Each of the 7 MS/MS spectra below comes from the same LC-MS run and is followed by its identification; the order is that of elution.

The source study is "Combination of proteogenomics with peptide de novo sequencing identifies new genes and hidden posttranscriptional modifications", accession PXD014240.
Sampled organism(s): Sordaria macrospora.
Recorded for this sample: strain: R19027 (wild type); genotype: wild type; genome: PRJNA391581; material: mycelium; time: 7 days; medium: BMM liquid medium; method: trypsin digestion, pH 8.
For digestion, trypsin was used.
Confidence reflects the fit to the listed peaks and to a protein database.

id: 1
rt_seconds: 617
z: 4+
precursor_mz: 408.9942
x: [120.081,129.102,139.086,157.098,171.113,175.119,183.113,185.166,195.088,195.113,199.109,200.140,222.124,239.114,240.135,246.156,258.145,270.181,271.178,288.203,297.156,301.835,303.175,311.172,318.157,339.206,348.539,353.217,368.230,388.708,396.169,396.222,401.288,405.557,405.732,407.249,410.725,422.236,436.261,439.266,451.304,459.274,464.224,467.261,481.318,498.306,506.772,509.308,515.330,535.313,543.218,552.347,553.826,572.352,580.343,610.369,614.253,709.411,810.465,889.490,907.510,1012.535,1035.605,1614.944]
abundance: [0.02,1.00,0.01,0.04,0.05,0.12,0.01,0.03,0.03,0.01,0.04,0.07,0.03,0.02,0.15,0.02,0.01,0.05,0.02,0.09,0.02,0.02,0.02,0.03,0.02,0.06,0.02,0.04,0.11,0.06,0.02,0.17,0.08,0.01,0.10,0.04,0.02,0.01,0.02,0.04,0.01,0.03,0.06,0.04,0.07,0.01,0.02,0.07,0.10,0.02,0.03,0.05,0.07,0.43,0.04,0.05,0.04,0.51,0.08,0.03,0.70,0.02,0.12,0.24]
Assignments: internal-GV-CO 129.102; internal-GV 157.098; y1+ 175.119; internal-HG 195.088; b4-NH3++ 199.109; internal-AK 200.140; internal-TH 239.114; b2-H2O+ 240.135; b2+ 258.145; internal-GVL 270.181; y2-NH3+ 271.178; y2+ 288.203; b3-H2O+ 297.156; y8+++ 303.175; b4-H2O+ 396.222; y3+ 401.288; y7++ 405.732; y11+++ 407.249; y13+++ 459.274; y4-NH3+ 498.306; b5-H2O+ 509.308; y4+ 515.330; y10++ 553.826; y5+ 572.352; b6-H2O+ 580.343; y11++ 610.369; y6+ 709.411; y7+ 810.465; y8+ 907.510; y9+ 1035.605
Call: EKGVLAKPTHGNIIR
Assignment confidence: secure, 99%
Mods: none
Observed mass: 1631.948 Da
Order not fixed by the main ion series: E1-K2, G3-V4

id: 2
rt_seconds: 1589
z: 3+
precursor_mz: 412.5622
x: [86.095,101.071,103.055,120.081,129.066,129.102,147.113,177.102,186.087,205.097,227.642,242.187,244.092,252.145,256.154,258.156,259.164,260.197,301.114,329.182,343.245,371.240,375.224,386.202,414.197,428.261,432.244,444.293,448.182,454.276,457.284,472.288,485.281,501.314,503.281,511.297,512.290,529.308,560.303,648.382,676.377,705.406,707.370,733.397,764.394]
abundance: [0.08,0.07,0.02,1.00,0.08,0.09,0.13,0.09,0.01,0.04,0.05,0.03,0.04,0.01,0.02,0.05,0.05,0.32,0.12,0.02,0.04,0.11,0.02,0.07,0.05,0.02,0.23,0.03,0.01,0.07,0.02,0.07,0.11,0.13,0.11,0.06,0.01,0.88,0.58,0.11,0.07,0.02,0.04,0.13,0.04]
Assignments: Imm-L/I 86.095; internal-GA-CO 101.071; Imm-F 120.081; internal-GA 129.066; y1-H2O+ 129.102; y1+ 147.113; internal-GF-CO 177.102; internal-GAG 186.087; internal-GF 205.097; b4-H2O++ 227.642; y2-H2O+ 242.187; internal-AGD 244.092; y5++ 252.145; b5-H2O++ 256.154; b2+ 258.156; y2+ 260.197; internal-GAGD 301.114; a3+ 343.245; b3+ 371.240; y3+ 375.224; y4+ 432.244; a4+ 444.293; b4-H2O+ 454.276; b4+ 472.288; a5+ 501.314; y5+ 503.281; b5-H2O+ 511.297; b5+ 529.308; y6+ 560.303; a6+ 648.382; b6+ 676.377; a7+ 705.406; y7+ 707.370; b7+ 733.397; y8+ 764.394
Call: RTLTGFGAGDIK
Assignment confidence: secure, 99%
Mods: none
Observed mass: 1234.665 Da
Order not fixed by the main ion series: R1-T2

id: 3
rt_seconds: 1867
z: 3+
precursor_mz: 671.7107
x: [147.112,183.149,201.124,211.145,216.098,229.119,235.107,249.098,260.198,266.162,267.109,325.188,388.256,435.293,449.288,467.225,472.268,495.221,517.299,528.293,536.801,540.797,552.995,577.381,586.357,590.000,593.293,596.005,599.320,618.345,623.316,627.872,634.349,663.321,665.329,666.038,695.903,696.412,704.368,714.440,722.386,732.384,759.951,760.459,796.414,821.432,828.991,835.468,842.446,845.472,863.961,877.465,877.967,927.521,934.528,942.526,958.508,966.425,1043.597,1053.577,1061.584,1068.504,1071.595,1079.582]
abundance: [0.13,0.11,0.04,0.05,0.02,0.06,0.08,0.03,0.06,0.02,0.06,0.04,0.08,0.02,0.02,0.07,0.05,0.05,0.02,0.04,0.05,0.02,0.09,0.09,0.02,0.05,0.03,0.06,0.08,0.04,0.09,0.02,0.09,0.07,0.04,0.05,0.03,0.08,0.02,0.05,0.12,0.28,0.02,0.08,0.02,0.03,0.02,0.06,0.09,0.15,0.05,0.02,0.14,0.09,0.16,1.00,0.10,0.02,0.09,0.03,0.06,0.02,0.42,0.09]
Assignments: y1+ 147.112; internal-PL-CO 183.149; a2+ 201.124; internal-PL 211.145; internal-NT 216.098; b2+ 229.119; internal-EH-H2O 249.098; y2+ 260.198; internal-HK 266.162; internal-EH 267.109; internal-PLN 325.188; y4+ 388.256; internal-VIVH 449.288; a4+ 467.225; b4+ 495.221; y5+ 517.299; y6+ 618.345; b5+ 623.316; p-NH3+++ 666.038; y13++ 695.903; b6-H2O+ 704.368; b6+ 722.386; y7+ 732.384; y14++ 759.951; b7+ 835.468; y8+ 845.472; b16++ 877.465; b8+ 934.528; y9+ 942.526; a9+ 1043.597; b9-H2O+ 1053.577; y10-H2O+ 1061.584; b9+ 1071.595; y10+ 1079.582
Call: LDEHKVIVHPLNTEGALK
Assignment confidence: secure, 99%
Mods: none
Observed mass: 2012.110 Da
Order not fixed by the main ion series: L1-D2, E3-H4, G15-A16

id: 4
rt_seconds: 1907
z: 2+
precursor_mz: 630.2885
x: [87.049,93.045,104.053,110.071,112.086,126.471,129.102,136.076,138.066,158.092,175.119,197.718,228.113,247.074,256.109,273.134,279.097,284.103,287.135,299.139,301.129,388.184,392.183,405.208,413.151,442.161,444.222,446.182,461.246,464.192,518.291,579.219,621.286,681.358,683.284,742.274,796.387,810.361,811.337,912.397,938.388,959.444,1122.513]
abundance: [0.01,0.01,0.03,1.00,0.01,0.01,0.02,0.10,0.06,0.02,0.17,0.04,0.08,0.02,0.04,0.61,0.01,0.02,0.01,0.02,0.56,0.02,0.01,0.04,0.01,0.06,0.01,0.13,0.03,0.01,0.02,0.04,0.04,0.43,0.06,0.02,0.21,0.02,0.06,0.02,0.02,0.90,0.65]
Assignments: Imm-H 110.071; Imm-R-NH3 112.086; Imm-Y 136.076; y1-NH3+ 158.092; y1+ 175.119; a2+ 273.134; internal-YD 279.097; y2-NH3+ 287.135; b2+ 301.129; y3-NH3+ 388.184; internal-DYL 392.183; y3+ 405.208; internal-YYD 442.161; b3-H2O+ 446.182; b3+ 464.192; y4+ 518.291; b4+ 579.219; p-H2O++ 621.286; y5+ 681.358; b5+ 742.274; y6+ 796.387; y7+ 959.444; y8+ 1122.513
Call: HYYDYLTER
Assignment confidence: secure, 99%
Mods: none
Observed mass: 1258.562 Da
Order not fixed by the main ion series: T7-E8

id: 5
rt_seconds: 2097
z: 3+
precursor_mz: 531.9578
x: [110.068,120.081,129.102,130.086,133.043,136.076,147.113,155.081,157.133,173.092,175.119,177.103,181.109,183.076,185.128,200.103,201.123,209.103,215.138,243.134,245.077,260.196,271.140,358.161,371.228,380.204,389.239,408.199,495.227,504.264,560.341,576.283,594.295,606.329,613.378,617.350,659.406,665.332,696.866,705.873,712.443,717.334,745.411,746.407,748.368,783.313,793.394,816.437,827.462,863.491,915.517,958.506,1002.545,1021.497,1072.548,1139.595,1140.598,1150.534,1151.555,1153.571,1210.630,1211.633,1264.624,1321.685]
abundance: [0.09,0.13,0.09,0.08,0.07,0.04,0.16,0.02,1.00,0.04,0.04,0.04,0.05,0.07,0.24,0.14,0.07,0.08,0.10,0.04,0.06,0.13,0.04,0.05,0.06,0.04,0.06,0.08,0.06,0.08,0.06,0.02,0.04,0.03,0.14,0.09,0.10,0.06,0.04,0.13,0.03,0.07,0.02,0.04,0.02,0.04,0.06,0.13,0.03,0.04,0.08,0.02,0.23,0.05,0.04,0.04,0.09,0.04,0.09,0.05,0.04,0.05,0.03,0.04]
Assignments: Imm-H 110.068; y1-H2O+ 129.102; y1-NH3+ 130.086; y1+ 147.113; a2+ 157.133; internal-AH-CO 181.109; b2+ 185.128; internal-AQ 200.103; internal-AH 209.103; internal-DE 245.077; y2+ 260.196; internal-AQA 271.140; y3-H2O+ 371.228; y3+ 389.239; internal-AQAH 408.199; y4+ 504.264; y5+ 617.350; y13-NH3++ 696.866; y6+ 745.411; y7+ 816.437; y8+ 915.517; y9+ 1002.545; y10+ 1139.595; y11+ 1210.630; y11+ 13C 1211.633; y12-NH3+ 1321.685
Call: AIAQAHSVAQLDELK
Assignment confidence: secure, 99%
Mods: none
Observed mass: 1592.852 Da
Order not fixed by the main ion series: A1-I2, A3-Q4
Likely also present: LEDLC[Carbamidomethyl]PSTHNMDVPNVKR (4+), giving y1+ 175.119; b2+ 243.134; b3+ 358.161; y5+ 613.378; y6+ 712.443; y8+ 958.506; y9+ 1072.548

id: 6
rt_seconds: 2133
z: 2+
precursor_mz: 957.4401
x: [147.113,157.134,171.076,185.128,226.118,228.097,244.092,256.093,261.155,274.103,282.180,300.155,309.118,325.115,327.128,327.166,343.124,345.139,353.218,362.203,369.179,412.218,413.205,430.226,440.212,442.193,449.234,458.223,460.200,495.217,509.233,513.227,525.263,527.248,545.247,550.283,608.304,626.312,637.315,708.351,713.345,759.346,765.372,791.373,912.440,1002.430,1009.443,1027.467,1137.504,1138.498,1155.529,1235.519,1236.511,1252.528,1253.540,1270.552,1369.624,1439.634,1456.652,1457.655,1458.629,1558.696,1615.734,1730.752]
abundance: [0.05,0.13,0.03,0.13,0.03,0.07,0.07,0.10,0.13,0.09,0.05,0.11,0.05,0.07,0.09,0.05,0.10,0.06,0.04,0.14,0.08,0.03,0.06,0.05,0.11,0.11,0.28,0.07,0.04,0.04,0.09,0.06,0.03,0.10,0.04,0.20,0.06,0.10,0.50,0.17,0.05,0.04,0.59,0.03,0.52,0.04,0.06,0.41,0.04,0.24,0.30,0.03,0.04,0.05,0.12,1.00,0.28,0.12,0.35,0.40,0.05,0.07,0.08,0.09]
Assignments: y1+ 147.113; a2+ 157.134; b2+ 185.128; internal-DQ 244.092; internal-DGT-H2O 256.093; y2+ 261.155; internal-DGT 274.103; b3+ 300.155; internal-ADGT 345.139; y3+ 362.203; a5+ 430.226; b5-H2O+ 440.212; y4+ 449.234; b5+ 458.223; b6-H2O+ 527.248; y5+ 550.283; b7-H2O+ 626.312; y6+ 637.315; y7+ 708.351; b8+ 759.346; y8+ 765.372; y9+ 912.440; b10+ 1002.430; y10+ 1027.467; y11-H2O+ 1137.504; y11-NH3+ 1138.498; y11+ 1155.529; y12+ 1270.552; y13+ 1369.624; y14-NH3+ 1439.634; y14+ 1456.652; y14+ 13C 1457.655
Call: LADGTSVDQDFGASTSTNK
Assignment confidence: secure, 99%
Mods: none
Observed mass: 1912.866 Da
Order not fixed by the main ion series: L1-A2, G4-T5

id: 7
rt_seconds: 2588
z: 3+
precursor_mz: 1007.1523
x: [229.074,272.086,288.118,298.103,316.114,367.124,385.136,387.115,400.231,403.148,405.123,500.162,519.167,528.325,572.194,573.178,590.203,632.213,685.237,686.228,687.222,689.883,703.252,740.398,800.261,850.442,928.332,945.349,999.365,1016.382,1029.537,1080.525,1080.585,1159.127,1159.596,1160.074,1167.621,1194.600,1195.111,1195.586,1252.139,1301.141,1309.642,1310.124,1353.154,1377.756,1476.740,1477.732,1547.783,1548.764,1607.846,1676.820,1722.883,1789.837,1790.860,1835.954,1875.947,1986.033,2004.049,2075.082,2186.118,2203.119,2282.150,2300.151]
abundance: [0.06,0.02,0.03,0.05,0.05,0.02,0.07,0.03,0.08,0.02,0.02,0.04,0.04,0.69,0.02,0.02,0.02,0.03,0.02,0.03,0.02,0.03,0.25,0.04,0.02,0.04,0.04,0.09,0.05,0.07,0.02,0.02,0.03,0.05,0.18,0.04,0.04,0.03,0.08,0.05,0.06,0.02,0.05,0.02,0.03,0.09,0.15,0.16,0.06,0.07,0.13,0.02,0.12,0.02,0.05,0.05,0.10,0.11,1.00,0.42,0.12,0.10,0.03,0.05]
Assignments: a3+ 288.118; b3-H2O+ 298.103; b3+ 316.114; b4-H2O+ 385.136; b4+ 403.148; internal-DSSD 405.123; b5-H2O+ 500.162; y4+ 528.325; b6+ 632.213; b7-H2O+ 685.237; b7-NH3+ 686.228; b7+ 703.252; y6+ 740.398; b8-NH3+ 800.261; b9-NH3+ 928.332; b9+ 945.349; b10-NH3+ 999.365; b10+ 1016.382; y19-NH3++ 1029.537; y9+ 1080.585; y10+ 1167.621; y22++ 1194.600; y12+ 1377.756; y14+ 1607.846; y15+ 1722.883; y16+ 1835.954; y18-H2O+ 1986.033; y18+ 2004.049; y19+ 2075.082; y20-NH3+ 2186.118; y20+ 2203.119; y21-NH3+ 2300.151
Call: [Acetyl]-ADSSDNANQAPAIDETPISPSRPDPQRK
Assignment confidence: secure, 99%
Mods: acetylation on the N-terminus
Observed mass: 3018.435 Da
Order not fixed by the main ion series: A1-S3, D5-N6, P11-A12, E15-T16, P17-I18, P20-R22, P23-D24, P25-K28